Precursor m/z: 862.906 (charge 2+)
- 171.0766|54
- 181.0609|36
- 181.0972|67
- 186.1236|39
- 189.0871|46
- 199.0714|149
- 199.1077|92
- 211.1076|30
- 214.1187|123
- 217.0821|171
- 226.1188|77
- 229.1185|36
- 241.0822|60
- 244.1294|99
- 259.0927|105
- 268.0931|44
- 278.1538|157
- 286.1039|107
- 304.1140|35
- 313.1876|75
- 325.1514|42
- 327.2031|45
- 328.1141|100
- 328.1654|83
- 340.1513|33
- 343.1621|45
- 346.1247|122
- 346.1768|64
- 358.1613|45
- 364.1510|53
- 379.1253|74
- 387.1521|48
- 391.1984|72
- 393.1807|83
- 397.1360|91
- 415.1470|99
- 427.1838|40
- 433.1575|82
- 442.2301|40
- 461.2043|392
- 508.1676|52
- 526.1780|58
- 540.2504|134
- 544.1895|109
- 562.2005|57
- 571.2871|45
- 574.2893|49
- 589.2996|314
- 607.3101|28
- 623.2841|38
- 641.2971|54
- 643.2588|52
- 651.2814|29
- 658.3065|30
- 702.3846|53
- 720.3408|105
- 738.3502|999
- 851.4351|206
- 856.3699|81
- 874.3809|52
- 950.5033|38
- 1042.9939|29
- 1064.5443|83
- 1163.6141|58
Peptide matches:
1. ESSEEVNVIPTFDKM | 0.99
Chemical formula: C74H117N17O28S; Monoisotopic mass: 1723.7975 Da; Bonds covered: 12 of 14; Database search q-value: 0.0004; Organism: Caenorhabditis elegans; Measured neutral mass: 1723.797 Da; Termini: one end was not made by the enzyme; Order not shown by the fragments: E1-S2, K14-M15
Fragment matches:
- 171.0766|54 (?)
- 181.0609|36 (?)
- 181.0972|67 (PT-H2O internal)
- 186.1236|39 (VN-CO internal)
- 189.0871|46 (a2)
- 199.0714|149 (b2-H2O)
- 199.1077|92 (PT internal)
- 211.1076|30 (EV-H2O internal)
- 214.1187|123 (VN internal)
- 217.0821|171 (b2)
- 226.1188|77 (?)
- 229.1185|36 (EV internal)
- 241.0822|60 (EE-H2O internal)
- 244.1294|99 (DK internal)
- 259.0927|105 (EE internal)
- 268.0931|44 (?)
- 278.1538|157 (y2)
- 286.1039|107 (b3-H2O)
- 304.1140|35 (b3)
- 313.1876|75 (VNV internal)
- 325.1514|42 (EVN-H2O internal)
- 327.2031|45 (NVI internal)
- 328.1141|100 (SEE-H2O internal)
- 328.1654|83 (PTF-H2O internal)
- 340.1513|33 (EEV-H2O internal)
- 343.1621|45 (EVN internal)
- 346.1247|122 (SEE internal)
- 346.1768|64 (PTF internal)
- 358.1613|45 (EEV internal)
- 364.1510|53 (TFD internal)
- 379.1253|74 (?)
- 387.1521|48 (?)
- 391.1984|72 (FDK internal)
- 393.1807|83 (y3)
- 397.1360|91 (?)
- 415.1470|99 (b4-H2O)
- 427.1838|40 (?)
- 433.1575|82 (b4)
- 442.2301|40 (EVNV internal)
- 461.2043|392 (PTFD internal)
- 508.1676|52 (?)
- 526.1780|58 (?)
- 540.2504|134 (y4)
- 544.1895|109 (b5-H2O)
- 562.2005|57 (b5)
- 571.2871|45 (?)
- 574.2893|49 (?)
- 589.2996|314 (PTFDK internal)
- 607.3101|28 (?)
- 623.2841|38 (y5-H2O)
- 641.2971|54 (y5)
- 643.2588|52 (b6-H2O)
- 651.2814|29 (?)
- 658.3065|30 (?)
- 702.3846|53 (?)
- 720.3408|105 (y6-H2O)
- 738.3502|999 (y6)
- 851.4351|206 (y7)
- 856.3699|81 (b8-H2O)
- 874.3809|52 (b8)
- 950.5033|38 (y8)
- 1042.9939|29 (?)
- 1064.5443|83 (y9)
- 1163.6141|58 (y10)

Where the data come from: The analysed material came from Caenorhabditis elegans. Experimental condition: strain: syp-4::ha(ie29); gfp::cosa-1(meIs8); genotype: HA-tagged SYP-4, GFP-tagged COSA-1; material: meiotic nuclei from germline; time: young adult (48 hours after L1); medium: peptone-enriched nematode growth medium with E. coli OP50; treatment: bait: anti-HA antibody (SYP-4::HA); extract: anti-HA immunoprecipitation, in-gel digestion. Digestion of the proteins employed chymotrypsin.